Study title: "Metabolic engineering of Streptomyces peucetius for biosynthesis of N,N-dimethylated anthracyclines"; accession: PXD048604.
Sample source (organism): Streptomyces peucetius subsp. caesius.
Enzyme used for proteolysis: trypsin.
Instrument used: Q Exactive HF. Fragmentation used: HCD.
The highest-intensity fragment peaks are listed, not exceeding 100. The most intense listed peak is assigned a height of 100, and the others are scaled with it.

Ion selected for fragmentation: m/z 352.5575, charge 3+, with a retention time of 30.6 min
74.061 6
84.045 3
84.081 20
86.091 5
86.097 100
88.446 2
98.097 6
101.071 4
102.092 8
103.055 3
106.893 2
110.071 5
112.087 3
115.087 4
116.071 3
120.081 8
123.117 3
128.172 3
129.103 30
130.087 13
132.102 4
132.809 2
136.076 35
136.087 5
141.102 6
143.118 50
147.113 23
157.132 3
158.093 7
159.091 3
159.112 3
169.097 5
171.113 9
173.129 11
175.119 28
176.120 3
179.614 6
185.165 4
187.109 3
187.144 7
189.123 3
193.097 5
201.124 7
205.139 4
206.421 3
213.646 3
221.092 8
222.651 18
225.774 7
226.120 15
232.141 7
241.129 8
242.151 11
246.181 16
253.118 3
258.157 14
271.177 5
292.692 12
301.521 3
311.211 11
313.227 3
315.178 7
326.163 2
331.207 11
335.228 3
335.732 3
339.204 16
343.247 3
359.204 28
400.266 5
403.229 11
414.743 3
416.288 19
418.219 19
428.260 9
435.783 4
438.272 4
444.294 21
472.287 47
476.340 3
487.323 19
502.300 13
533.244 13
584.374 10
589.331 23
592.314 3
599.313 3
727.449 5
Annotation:
147.113	y1
74.061	y1(2+)
246.181	y2
416.288	y4
487.323	y5
584.374	y6
292.692	y6(2+)
258.157	b2
359.204	b3
472.287	b4
129.103	y1-H2O
130.087	y1-NH3
241.129	b2-NH3
331.207	a3
444.294	a4
226.120	internal PAG
242.151	internal AGL
339.204	internal LPAG
438.272	internal PAGLV
84.081	imm(K-NH3)
86.097	imm(L/I)
112.087	imm(R-NH3)
Proposed sequence: TRTLPAGLVK
ID confidence: almost certain, 99%
Lower-ranked matches: none found
Modifications: none
Intensity explained: 48%
Bonds covered: 7 of 9
Observed mass: 1054.651 Da
Residues whose order the peaks leave open: T1-R2, G7-L8